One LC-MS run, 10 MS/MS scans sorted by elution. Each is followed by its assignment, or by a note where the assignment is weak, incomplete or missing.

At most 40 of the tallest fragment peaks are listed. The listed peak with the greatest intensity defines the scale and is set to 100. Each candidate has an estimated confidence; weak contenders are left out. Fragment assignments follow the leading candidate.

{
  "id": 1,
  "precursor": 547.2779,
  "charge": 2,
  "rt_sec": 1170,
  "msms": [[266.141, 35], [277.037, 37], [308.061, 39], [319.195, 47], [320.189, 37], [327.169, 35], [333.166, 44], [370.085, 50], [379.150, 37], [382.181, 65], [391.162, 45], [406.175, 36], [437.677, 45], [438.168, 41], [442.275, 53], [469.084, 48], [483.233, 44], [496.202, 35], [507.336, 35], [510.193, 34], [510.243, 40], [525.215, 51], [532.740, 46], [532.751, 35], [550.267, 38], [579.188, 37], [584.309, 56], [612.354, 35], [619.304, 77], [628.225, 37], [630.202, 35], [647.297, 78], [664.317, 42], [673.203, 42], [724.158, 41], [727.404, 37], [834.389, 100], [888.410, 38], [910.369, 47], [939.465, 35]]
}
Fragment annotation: -
Putative peptide: not identified

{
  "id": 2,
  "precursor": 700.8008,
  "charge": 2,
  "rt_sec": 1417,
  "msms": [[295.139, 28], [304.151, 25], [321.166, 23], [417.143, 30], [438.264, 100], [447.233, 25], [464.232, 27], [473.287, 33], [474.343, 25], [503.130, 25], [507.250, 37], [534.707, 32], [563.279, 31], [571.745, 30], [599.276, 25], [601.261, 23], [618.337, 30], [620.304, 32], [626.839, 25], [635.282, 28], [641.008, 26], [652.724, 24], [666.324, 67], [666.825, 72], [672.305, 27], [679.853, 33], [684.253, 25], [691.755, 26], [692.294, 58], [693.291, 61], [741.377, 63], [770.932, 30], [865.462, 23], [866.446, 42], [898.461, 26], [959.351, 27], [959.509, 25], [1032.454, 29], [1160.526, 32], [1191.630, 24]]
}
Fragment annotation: 866.446 -> y7 | 692.294 -> p-17(2+)
Putative peptide: C(cam)MQDQEHPSIR [tentative]

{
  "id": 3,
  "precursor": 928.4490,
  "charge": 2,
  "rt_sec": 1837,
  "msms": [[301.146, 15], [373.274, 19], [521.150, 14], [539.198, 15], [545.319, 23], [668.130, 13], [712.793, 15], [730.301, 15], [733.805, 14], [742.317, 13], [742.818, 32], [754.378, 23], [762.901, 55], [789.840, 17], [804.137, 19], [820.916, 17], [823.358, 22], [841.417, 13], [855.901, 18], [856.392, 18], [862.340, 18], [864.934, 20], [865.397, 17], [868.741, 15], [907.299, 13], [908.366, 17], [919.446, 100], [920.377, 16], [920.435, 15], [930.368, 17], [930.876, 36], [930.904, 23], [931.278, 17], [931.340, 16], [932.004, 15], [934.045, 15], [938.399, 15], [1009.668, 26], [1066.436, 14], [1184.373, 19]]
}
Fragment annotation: 373.274 -> y3 | 545.319 -> y5 | 762.901 -> y13(2+) | 730.301 -> b6 | 742.317 -> b13(2+) | 754.378 -> y13-17(2+) | 938.399 -> b8-17 | 1066.436 -> b9-18 | 733.805 -> b13-17(2+) | 789.840 -> b14-18(2+) | 919.446 -> p-18(2+)
Putative peptide: ESDNQRPQEVQGDLLK [tentative]

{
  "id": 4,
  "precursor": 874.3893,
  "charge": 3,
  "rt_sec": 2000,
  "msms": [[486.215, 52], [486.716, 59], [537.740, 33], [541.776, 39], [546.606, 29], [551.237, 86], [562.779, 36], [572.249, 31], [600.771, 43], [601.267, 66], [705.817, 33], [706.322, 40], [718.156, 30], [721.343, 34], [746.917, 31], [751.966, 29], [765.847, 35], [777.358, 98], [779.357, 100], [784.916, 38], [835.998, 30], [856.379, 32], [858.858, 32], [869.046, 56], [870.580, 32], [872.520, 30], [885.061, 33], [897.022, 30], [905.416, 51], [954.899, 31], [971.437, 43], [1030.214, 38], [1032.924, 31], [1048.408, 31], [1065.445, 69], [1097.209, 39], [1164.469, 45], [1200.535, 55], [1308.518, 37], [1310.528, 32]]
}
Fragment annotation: 777.358 -> y7 | 905.416 -> y8 | 1065.445 -> y9 | 1308.518 -> y11 | 551.237 -> b10(2+) | 1200.535 -> b11 | 600.771 -> b11(2+) | 1048.408 -> y9-17 | 705.817 -> b13-17(2+) | 706.322 -> b13-17(2+) M+1
Putative peptide: C(cam)STHITGVNMVLNEC(cam)QGGSC(cam)IQR [fairly confident]
Precursor mass error: -5.9 ppm
Matched intensity: 32%

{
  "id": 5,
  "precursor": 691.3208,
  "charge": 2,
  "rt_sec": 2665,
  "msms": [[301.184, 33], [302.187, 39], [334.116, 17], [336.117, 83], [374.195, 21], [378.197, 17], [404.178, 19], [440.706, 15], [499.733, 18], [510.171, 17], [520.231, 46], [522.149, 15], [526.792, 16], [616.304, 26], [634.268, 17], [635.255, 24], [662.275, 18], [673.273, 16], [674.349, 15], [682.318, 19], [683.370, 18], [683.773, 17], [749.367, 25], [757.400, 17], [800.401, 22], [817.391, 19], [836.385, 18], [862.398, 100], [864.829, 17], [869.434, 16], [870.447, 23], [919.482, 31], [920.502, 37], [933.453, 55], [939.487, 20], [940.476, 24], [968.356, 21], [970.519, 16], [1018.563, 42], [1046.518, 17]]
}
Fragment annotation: 301.184 -> y3 | 374.195 -> y6(2+) | 862.398 -> y7 | 933.453 -> y8 | 1046.518 -> y9 | 336.117 -> b3 | 520.231 -> b5 | 635.255 -> b6 | 968.356 -> b8 | 682.318 -> p-18(2+)
Putative peptide: YGDLAN(deam)WM(ox)IPGK [tentative]

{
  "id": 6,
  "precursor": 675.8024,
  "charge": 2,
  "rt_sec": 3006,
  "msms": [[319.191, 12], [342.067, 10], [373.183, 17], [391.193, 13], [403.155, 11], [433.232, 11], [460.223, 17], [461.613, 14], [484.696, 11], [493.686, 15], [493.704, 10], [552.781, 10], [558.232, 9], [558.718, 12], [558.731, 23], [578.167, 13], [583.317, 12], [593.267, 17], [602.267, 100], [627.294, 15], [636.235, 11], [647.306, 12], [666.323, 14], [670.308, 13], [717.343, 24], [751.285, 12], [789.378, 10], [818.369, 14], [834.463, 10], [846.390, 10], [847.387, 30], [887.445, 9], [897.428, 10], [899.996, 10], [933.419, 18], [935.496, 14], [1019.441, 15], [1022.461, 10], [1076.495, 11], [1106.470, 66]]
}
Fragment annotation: 319.191 -> y3 | 433.232 -> y4 | 818.369 -> y8 | 1019.441 -> y11 | 1106.470 -> y12 | 602.267 -> y13(2+)
Putative peptide: FPSSGGC(cam)GPANTAK [fairly confident]
Precursor mass error: -9.7 ppm
Matched intensity: 32%
Specificity: one end was not made by the enzyme

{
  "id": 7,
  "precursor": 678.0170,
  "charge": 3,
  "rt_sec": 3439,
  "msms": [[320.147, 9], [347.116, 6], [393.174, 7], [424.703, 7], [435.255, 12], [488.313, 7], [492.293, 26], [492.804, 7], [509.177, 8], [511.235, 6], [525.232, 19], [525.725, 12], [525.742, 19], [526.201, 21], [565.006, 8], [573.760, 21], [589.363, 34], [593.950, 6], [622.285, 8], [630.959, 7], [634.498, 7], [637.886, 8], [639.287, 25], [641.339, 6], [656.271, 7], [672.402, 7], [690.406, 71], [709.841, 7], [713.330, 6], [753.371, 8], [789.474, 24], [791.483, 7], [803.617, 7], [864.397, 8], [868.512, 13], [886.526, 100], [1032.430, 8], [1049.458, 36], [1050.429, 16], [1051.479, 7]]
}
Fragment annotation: 488.313 -> y4 | 589.363 -> y5 | 690.406 -> y6 | 789.474 -> y7 | 886.526 -> y8 | 492.293 -> y9(2+) | 526.201 -> b4 | 639.287 -> b5 | 320.147 -> b5(2+) | 1049.458 -> b9 | 525.232 -> b9(2+) | 573.760 -> b10(2+) | 622.285 -> b11(2+) | 672.402 -> y6-18 | 868.512 -> y8-18 | 435.255 -> y8-17(2+) | 713.330 -> b13-18(2+)
Putative peptide: C(cam)DLHLLEE(-h2o)GPPVTTVLTR [doubtful] or C(cam)DLHLLE(-h2o)EGPPVTTVLTR [doubtful]
Same sequence; the site is what is uncertain.

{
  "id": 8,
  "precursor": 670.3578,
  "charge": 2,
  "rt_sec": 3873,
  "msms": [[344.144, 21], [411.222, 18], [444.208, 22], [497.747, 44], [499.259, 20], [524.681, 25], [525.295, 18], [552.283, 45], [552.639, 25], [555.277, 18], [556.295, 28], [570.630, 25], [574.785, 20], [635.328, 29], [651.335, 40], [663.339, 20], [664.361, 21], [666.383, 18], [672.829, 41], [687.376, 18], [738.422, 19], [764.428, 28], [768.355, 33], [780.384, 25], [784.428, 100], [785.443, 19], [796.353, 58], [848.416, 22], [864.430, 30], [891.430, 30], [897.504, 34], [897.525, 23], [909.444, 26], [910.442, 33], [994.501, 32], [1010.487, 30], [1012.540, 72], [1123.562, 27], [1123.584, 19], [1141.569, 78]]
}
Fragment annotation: 687.376 -> y6 | 784.428 -> y7 | 897.525 -> y8 | 1012.540 -> y9 | 1141.569 -> y10 | 556.295 -> b5 | 994.501 -> b9 | 497.747 -> b9(2+) | 1123.584 -> y10-18 | 635.328 -> b6-18 | 344.144 -> VED internal
Putative peptide: VVEDLPHGFLTL [confident]
Precursor mass error: -12.9 ppm
Matched intensity: 37%
Specificity: one end was not made by the enzyme

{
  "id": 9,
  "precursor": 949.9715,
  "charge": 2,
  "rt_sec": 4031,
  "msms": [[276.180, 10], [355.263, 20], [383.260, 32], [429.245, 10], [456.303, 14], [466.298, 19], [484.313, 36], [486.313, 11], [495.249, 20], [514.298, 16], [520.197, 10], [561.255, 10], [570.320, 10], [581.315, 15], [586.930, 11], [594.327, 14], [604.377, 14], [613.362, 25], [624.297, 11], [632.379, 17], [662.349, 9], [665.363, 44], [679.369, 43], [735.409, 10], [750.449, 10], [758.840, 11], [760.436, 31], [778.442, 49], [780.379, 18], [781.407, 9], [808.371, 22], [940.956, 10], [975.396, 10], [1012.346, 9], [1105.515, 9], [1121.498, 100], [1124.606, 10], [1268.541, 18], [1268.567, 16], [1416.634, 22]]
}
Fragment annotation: 624.297 -> y5 | 780.379 -> y7 | 1121.498 -> y10 | 561.255 -> y10(2+) | 1268.567 -> y11 | 758.840 -> y13(2+) | 808.371 -> y14(2+) | 383.260 -> b4 | 484.313 -> b5 | 778.442 -> b7 | 466.298 -> b5-18 | 613.362 -> b6-18 | 760.436 -> b7-18 | 750.449 -> a7 | 940.956 -> p-18(2+)
Putative peptide: IAVVTFFPEN(deam)GVSDFQK [fairly confident]
Precursor mass error: -9.3 ppm
Matched intensity: 51%

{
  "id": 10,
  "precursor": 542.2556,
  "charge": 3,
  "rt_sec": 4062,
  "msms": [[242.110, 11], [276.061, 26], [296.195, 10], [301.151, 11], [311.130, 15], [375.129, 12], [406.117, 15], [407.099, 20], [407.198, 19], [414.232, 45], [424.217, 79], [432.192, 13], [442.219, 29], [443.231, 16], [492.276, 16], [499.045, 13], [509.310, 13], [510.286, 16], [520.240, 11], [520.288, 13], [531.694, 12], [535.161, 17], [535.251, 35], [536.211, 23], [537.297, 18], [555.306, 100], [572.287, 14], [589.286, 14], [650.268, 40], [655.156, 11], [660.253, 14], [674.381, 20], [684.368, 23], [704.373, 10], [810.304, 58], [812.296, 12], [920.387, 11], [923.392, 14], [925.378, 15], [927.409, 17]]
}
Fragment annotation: 535.251 -> y4 | 650.268 -> y5 | 810.304 -> y6 | 923.392 -> y7 | 242.110 -> b3 | 442.219 -> b5 | 555.306 -> b6 | 311.130 -> b4-18 | 424.217 -> b5-18 | 537.297 -> b6-18 | 684.368 -> b7-18 | 414.232 -> a5 | 276.061 -> C(cam)D internal | 375.129 -> DMQ internal | 407.099 -> C(cam)DM internal | 535.161 -> C(cam)DMQ internal | 536.211 -> FLC(cam)D internal
Putative peptide: PGSSILFLC(cam)DMQEK [fairly confident]
Precursor mass error: -11.5 ppm
Matched intensity: 64%
Specificity: one end was not made by the enzyme

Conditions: The study asks how antifreeze protein III (AFP III) protects cynomolgus macaque sperm during cryopreservation. Sperm proteomes of three groups were compared: fresh sperm, sperm frozen-thawed without AFP III, and sperm frozen-thawed with 0.1 µg/ml AFP III. Sample conditions: organism: Macaca fascicularis; material: sperm. Proteins were digested with trypsin. Mass spectrometer: timsTOF Pro.